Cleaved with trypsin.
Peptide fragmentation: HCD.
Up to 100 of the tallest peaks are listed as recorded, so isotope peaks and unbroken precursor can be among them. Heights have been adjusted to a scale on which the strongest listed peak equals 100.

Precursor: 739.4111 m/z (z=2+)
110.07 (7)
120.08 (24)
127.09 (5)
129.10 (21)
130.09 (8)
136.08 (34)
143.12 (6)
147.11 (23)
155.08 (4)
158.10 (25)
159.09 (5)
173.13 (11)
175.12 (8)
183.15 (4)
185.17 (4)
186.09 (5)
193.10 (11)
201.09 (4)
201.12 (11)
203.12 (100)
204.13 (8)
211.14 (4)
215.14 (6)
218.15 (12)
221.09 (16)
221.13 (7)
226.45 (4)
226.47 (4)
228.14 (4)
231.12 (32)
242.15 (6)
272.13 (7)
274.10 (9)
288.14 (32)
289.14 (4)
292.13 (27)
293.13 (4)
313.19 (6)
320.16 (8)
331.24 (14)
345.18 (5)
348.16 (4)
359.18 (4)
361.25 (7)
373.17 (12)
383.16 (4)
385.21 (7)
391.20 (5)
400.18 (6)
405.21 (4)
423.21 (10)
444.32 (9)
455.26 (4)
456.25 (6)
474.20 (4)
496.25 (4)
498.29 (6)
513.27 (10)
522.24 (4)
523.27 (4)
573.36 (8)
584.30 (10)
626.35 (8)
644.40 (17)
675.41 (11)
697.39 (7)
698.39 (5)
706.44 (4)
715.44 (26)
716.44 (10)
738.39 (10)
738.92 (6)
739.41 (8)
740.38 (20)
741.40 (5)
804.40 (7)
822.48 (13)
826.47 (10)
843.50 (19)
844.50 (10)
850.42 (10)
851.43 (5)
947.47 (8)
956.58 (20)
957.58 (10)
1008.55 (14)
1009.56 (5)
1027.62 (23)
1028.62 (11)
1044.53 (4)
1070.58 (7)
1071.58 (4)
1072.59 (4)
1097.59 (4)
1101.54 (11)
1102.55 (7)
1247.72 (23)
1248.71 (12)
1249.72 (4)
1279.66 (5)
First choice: MVGYALQAAEILAK
How sure: 99%
Modifications: none
Mass error: +4.5 ppm
Explained intensity: 60%
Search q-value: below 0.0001
Observed mass: 1476.808 Da
Order taken from the database: M1-V2
Ion assignments:
| m/z | ion |
|---|---|
| 147.11 | y1+ |
| 218.15 | y2+ |
| 331.24 | y3+ |
| 444.32 | y4+ |
| 573.36 | y5+ |
| 644.40 | y6+ |
| 715.44 | y7+ |
| 843.50 | y8+ |
| 956.58 | y9+ |
| 1027.62 | y10+ |
| 1247.72 | y12+ |
| 231.12 | b2+ |
| 288.14 | b3+ |
| 522.24 | b5+ |
| 129.10 | y1-H2O+ |
| 130.09 | y1-NH3+ |
| 201.12 | y2-NH3+ |
| 826.47 | y8-NH3+ |
| 203.12 | a2+ |
| 739.41 | precursor++ |
| 193.10 | GY-CO internal |
| 201.09 | AE internal |
| 221.09 | GY internal |
| 242.15 | LQ internal |
| 272.13 | AAE internal |
| 292.13 | GYA internal |
| 313.19 | ALQ internal |
| 320.16 | VGY internal |
| 385.21 | AAEI internal |
| 391.20 | VGYA internal |
| 400.18 | QAAE internal |
| 136.08 | immonium Y |
| 204.13 | a2+ isotope |
| 289.14 | b3+ isotope |
| 293.13 | GYA internal isotope |
| 716.44 | y7+ isotope |
| 844.50 | y8+ isotope |
| 957.58 | y9+ isotope |
| 1028.62 | y10+ isotope |
| 1248.71 | y12+ isotope |
| 1249.72 | y12+ 2nd isotope |